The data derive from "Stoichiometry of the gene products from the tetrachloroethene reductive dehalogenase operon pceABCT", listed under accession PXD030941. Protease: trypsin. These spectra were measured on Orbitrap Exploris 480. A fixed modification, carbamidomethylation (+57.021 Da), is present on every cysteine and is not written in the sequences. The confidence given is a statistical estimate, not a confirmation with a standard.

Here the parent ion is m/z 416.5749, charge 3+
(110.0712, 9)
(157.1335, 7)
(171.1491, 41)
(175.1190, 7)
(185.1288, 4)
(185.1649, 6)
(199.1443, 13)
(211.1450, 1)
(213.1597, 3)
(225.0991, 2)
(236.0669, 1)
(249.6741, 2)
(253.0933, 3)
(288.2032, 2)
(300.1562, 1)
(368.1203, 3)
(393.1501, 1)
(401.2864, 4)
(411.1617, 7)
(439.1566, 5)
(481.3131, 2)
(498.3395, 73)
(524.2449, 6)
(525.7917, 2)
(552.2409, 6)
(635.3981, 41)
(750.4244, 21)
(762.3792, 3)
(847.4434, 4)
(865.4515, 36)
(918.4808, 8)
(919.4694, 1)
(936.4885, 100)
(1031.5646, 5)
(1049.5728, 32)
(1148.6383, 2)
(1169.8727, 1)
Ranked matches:
  VVIADDHPLLR (confidence 99%)
Chemical formula: C56H94N16O16
Calculated mass: 1246.7034 Da
Precursor error: -0.4 ppm
Intensity explained: 93%
Bond coverage: 10 of 10
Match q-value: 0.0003
Measured neutral mass: 1246.703 Da
Stretches of unproven order: none
Annotation: {"immonium H": 110.0712, "int IA-CO": 157.1335, "a2": 171.1491, "y1": 175.1190, "int IA": 185.1288, "int VI-CO": 185.1649, "b2": 199.1443, "int PL": 211.1450, "int VI": 213.1597, "int DH-CO": 225.0991, "y4^2+": 249.6741, "int DH": 253.0933, "y2": 288.2032, "int IAD": 300.1562, "int DDH": 368.1203, "y3": 401.2864, "int ADDH": 439.1566, "y4-NH3": 481.3131, "y4": 498.3395, "y5": 635.3981, "y6": 750.4244, "y7": 865.4515, "y8-H2O": 918.4808, "y8-NH3": 919.4694, "y8": 936.4885, "y9-H2O": 1031.5646, "y9": 1049.5728, "y10": 1148.6383}